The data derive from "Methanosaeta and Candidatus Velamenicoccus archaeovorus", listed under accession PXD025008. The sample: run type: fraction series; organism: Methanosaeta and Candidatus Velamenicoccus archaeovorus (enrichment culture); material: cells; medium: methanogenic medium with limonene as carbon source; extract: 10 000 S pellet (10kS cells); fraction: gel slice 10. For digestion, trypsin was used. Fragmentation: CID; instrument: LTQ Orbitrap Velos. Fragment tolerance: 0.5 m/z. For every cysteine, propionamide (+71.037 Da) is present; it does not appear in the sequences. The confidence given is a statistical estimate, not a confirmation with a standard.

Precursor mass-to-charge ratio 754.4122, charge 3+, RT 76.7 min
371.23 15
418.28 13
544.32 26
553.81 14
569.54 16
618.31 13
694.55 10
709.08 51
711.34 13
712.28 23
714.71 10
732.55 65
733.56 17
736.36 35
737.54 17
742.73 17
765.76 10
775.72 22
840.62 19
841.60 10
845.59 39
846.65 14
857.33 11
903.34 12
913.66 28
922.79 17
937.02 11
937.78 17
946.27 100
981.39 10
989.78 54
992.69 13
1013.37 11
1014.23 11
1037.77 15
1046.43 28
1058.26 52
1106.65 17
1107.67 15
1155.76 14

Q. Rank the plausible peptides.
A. GLLSPMLQDTVNFINSLSLAK
Confidence in the match: high
Competing matches: none close

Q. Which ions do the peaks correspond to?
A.
ion	m/z
b4	371.23
y4	418.28
y10^2	553.81
b11-18^2	569.54
y6	618.31
b7-18	694.55
b13^2	709.08
y13^2	711.34
b7	712.28
y7	732.55
y7 iso1	733.56
b14^2	765.76
y14^2	775.72
b8	840.62
b8 iso1	841.60
y8	845.59
y8 iso1	846.65
b17-18^2	913.66
b17^2	922.79
y17^2	946.27
y18^2	989.78
y9	992.69
y19^2	1046.43
b20^2	1058.26
y10	1106.65
b11	1155.76

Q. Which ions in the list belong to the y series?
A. y4, y6, y7, y8, y9, y10, y13, y14, y17, y18 and y19.